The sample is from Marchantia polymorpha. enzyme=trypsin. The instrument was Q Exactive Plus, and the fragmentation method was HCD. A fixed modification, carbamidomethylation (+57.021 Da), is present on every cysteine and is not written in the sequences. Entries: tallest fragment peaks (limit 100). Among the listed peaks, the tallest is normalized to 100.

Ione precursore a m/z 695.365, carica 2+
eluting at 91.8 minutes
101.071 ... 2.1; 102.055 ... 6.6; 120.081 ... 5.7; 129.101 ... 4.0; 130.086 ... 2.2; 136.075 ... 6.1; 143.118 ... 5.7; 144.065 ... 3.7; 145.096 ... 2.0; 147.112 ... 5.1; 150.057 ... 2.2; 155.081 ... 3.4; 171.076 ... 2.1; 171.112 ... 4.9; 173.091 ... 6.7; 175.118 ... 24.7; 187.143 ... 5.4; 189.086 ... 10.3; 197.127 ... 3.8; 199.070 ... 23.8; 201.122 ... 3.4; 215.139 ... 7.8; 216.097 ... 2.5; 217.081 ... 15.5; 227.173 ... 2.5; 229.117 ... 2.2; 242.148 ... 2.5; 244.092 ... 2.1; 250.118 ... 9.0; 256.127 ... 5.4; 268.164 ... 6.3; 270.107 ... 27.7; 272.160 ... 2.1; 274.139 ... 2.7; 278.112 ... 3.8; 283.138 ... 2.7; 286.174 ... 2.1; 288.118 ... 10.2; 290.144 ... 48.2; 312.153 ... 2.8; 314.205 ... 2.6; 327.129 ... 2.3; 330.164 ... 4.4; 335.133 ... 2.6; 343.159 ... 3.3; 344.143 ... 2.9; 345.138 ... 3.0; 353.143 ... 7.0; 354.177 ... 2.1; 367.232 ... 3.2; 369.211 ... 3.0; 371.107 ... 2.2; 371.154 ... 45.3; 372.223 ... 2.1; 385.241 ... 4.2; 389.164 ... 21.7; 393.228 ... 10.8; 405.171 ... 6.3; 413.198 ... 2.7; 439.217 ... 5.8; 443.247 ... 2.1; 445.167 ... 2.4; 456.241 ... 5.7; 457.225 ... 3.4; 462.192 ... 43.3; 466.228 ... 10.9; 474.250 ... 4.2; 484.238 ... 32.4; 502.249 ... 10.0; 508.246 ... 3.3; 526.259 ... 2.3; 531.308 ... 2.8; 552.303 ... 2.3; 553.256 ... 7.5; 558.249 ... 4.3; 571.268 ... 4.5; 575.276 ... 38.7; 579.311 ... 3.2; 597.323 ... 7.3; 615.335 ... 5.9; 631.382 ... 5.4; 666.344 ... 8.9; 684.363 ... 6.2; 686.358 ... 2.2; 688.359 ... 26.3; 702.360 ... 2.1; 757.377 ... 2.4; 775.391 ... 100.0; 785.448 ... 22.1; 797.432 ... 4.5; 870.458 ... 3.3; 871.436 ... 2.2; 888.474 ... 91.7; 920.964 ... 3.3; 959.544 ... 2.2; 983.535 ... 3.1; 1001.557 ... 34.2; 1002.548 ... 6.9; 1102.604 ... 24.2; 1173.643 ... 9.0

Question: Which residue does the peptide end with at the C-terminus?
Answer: Arginine, written R.

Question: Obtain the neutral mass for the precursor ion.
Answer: 1388.715 Da, the result of (m/z minus 1.00728) times 2.

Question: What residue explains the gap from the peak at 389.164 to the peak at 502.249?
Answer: The spacing comes out at 113.085. That corresponds to leucine or isoleucine (L/I), residue mass 113.084.

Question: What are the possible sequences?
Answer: DTATLLSILGDDR, high

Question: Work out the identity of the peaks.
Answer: 145.096 internal TA-CO | 155.081 internal TA-H2O | 173.091 internal TA | 175.118 y1 | 187.143 internal TL-CO | 189.086 a2 | 197.127 internal TL-H2O | 199.070 b2-H2O | 201.122 internal LS | 215.139 internal TL | 217.081 b2 | 227.173 internal LL | 256.127 internal TAT-H2O | 268.164 internal ATL-H2O | 270.107 b3-H2O | 274.139 internal TAT | 286.174 internal ATL | 288.118 b3 | 290.144 y2 | 314.205 internal LLS | 371.154 b4-H2O | 389.164 b4 | 405.171 y3 | 445.167 y4-NH3 | 462.192 y4 | 474.250 a5 | 484.238 b5-H2O | 502.249 b5 | 558.249 y5-NH3 | 575.276 y5 | 597.323 b6-H2O | 615.335 b6 | 686.358 prec-H2O++ | 688.359 y6 | 702.360 b7 | 757.377 y7-H2O | 775.391 y7 | 797.432 b8-H2O | 870.458 y8-H2O | 888.474 y8 | 1001.557 y9 | 1102.604 y10 | 1173.643 y11
Probable co-eluting peptide: AVTLIQDLEESVPGQAATIK/3 at m/z 695.05, with 147.112 y1 | 171.112 b2 | 272.160 b3 | 385.241 b4 | 785.448 y8 | 983.535 b9